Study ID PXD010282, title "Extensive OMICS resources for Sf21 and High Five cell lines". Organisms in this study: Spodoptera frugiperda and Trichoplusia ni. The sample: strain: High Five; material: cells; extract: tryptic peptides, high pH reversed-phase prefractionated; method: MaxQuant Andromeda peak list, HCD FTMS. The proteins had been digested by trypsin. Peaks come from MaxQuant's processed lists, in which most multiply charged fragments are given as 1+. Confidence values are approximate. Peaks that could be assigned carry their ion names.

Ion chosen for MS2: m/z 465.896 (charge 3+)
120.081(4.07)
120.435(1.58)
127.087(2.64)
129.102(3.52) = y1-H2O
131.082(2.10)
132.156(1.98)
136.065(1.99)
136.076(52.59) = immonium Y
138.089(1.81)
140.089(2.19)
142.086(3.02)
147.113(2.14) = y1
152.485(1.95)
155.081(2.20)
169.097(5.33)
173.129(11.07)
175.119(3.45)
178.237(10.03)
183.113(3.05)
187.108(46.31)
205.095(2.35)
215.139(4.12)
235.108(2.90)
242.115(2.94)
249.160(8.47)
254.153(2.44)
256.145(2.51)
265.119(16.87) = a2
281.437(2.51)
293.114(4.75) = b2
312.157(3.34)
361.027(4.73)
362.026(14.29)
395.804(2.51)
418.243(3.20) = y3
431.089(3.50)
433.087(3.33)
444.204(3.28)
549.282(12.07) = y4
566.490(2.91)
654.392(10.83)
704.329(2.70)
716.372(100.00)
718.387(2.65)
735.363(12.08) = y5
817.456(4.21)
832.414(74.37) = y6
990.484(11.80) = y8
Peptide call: YEISAPWMDRK
Conf.: 75%
Next best: YELSAPWMDRK (25%)